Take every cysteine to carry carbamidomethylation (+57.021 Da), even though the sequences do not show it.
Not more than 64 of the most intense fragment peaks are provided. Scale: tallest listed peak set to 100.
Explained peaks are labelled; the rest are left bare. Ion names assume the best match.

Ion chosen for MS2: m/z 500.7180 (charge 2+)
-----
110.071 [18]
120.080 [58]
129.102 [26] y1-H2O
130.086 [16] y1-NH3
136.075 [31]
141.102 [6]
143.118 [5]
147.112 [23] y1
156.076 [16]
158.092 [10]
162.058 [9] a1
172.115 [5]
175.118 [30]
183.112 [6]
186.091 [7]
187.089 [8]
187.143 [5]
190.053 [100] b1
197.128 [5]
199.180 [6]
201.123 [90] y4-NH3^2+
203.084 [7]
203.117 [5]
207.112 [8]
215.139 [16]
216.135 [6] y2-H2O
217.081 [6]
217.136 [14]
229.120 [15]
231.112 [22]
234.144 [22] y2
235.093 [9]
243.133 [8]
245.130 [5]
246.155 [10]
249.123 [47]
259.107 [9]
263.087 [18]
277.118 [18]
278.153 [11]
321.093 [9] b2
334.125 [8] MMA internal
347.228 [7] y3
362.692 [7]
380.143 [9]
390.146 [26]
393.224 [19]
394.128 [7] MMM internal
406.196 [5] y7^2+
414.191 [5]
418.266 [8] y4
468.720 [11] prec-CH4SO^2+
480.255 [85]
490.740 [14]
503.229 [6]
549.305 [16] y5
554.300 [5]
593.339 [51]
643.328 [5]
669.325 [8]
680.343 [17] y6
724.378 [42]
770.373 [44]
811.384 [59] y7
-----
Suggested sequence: (ac)-M(ox)MMMALSK (prob. 0.98)
Theoretical neutral mass: 999.4262 Da | Explained intensity: 36% | Protein match: SWI/SNF-related matrix-associated actin-dependent regulator of chromatin subfamily B member 1 (SMARCB1, Q12824) | Location: 1-8 | Organism: Homo sapiens | Neutral mass: 999.421 Da
Another precursor seems to contribute: EFMLSFAR, 2+, precursor 500.75. Ions: 175.118 y1 | 246.155 y2 | 277.118 b2 | 393.224 y3 | 480.255 y4 | 593.339 y5 | 724.378 y6

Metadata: The origin of the sample is Homo sapiens. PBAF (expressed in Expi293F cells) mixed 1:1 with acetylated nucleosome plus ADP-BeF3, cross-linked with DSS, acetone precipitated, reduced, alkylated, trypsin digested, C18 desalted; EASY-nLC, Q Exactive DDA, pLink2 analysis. Sample details: strain: Expi293F; material: purified recombinant PBAF complex bound to acetylated nucleosome; treatment: DSS cross-linking with ADP-BeF3. The protease here was trypsin. Acquisition details: instrument Q Exactive, fragmentation HCD.